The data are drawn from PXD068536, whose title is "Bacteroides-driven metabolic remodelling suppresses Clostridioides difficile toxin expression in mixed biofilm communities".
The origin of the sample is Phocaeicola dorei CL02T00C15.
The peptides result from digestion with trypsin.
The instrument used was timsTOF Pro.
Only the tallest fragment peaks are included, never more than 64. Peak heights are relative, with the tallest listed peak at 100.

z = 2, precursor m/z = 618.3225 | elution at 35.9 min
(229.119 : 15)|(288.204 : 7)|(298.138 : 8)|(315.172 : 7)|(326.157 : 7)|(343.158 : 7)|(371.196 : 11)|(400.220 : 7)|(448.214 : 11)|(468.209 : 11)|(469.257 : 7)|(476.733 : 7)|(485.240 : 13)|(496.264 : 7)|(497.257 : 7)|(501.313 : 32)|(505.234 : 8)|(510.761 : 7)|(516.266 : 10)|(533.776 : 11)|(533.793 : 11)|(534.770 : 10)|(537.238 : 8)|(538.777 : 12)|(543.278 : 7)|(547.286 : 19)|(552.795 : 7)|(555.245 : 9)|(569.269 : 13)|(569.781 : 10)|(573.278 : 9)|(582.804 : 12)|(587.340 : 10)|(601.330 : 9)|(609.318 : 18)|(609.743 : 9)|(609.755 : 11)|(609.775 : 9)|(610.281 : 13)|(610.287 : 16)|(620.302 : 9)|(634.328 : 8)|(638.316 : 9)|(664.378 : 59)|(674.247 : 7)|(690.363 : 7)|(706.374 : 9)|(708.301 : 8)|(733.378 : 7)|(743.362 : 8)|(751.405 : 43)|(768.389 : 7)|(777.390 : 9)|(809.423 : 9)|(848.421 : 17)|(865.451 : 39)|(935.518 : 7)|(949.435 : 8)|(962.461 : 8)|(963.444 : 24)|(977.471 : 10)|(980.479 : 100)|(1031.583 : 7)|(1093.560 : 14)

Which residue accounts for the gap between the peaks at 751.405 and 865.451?
gap=114.046; residue=asparagine (N); residue mass=114.043

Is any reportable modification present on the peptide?
No reportable modification.

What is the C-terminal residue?
Arginine [R].

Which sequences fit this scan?
AAIDNSYNVLR
Estimated confidence: 0.99

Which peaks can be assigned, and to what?
y2 288.204; y4 501.313; y5 664.378; y6 751.405; y7 865.451; y8 980.479; y9 1093.560; y9 2+ 547.286; y10 2+ 582.804; b4 371.196; b5 485.240; y7-NH3 848.421; y8-H2O 962.461; y8-NH3 963.444; y9-NH3 2+ 538.777; b5-NH3 468.209; b6-NH3 555.245; prec-H2O 2+ 609.318; internal ID 229.119; internal IDN 343.158